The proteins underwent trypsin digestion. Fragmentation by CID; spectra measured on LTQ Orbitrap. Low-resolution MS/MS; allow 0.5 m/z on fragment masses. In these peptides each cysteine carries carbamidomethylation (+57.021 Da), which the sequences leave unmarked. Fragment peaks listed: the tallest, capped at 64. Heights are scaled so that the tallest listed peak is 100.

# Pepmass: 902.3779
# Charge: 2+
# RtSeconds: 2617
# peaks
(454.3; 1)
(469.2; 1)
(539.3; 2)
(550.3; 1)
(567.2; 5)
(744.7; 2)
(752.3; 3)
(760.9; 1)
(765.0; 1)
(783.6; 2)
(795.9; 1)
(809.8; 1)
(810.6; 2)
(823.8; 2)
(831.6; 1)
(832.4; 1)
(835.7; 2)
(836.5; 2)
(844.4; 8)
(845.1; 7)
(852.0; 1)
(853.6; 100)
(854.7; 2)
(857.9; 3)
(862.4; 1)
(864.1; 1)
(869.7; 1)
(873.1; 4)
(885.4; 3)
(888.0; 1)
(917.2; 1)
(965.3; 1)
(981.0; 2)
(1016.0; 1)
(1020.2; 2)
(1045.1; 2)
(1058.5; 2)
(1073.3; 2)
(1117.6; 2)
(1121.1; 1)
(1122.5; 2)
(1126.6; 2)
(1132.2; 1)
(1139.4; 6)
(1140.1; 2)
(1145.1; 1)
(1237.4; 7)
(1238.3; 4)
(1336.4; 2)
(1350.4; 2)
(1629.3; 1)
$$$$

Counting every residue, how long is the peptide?
14 amino acid residues.

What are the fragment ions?
* 567.2 = b5
* 1139.4 = y9-H3PO4
* 857.9 = y13-H2O++
* 539.3 = a5
* 853.6 = precursor-H3PO4++

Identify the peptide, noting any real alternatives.
ANMHISES(ph)QQEFFR
Match confidence: 85%
Lower-ranked matches: ANMHIS(ph)ESQQEFFR, probability 10%
The site of the modification is ambiguous.